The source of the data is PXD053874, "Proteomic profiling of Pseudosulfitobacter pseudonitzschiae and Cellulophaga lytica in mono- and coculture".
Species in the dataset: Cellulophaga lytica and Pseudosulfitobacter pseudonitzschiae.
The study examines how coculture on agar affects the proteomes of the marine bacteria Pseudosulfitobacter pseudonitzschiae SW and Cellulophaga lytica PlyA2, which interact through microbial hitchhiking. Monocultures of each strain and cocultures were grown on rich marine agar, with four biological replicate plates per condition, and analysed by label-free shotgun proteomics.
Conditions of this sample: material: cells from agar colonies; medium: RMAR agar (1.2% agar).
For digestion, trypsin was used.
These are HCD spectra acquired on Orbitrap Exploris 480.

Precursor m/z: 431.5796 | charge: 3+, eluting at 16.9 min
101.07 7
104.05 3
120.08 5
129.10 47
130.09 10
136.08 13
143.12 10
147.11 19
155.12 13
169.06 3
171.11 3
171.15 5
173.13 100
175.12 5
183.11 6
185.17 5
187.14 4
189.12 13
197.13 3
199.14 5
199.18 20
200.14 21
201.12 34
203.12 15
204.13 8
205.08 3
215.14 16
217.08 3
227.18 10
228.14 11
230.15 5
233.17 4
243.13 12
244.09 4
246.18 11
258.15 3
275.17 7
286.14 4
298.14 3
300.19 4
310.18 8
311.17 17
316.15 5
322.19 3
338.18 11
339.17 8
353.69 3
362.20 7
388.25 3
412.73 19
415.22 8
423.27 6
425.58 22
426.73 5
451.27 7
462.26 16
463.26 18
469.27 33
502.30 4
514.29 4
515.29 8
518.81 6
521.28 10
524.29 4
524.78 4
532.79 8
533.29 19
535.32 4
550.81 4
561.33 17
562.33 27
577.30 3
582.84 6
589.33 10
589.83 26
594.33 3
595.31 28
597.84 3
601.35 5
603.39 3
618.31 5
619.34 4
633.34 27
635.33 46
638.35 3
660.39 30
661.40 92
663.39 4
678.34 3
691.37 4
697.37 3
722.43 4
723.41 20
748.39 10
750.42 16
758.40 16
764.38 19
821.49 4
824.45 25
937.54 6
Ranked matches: {"QGAVITKGDLYK": "99%"}
Modified residues: none
Formula: C58H97N15O18
Theoretical neutral mass: 1291.7136 Da
From protein: Histidyl-tRNA synthetase (Celly_0307, F0RHN3)
Residues: 138-149
Measured neutral mass: 1291.717 Da
Order not fixed by the main ion series: G2-A3, G8-D9
Ions assigned: 101.07 is a(1), 129.10 is y(1)-H2O, 130.09 is y(1)-NH3, 136.08 is immonium Y, 147.11 is y(1), 169.06 is b(2)-NH3, 228.14 is internal GAV, 286.14 is internal GDL, 310.18 is y(2), 338.18 is b(4)-H2O, 339.17 is b(4)-NH3, 353.69 is y(6)-NH3++, 362.20 is y(6)++, 412.73 is y(7)++, 423.27 is y(3), 425.58 is precursor-H2O+++, 426.73 is b(9)-H2O++, 451.27 is b(5)-H2O, 469.27 is b(5), 518.81 is y(9)++, 577.30 is y(5)-H2O, 582.84 is y(11)++, 595.31 is y(5), 723.41 is y(6), 824.45 is y(7), 937.54 is y(8)
Probably co-isolated: SIVVSEVK (2+, m/z 430.76): 201.12 is b(2), 246.18 is y(2), 300.19 is b(3), 462.26 is y(4), 561.33 is y(5), 660.39 is y(6)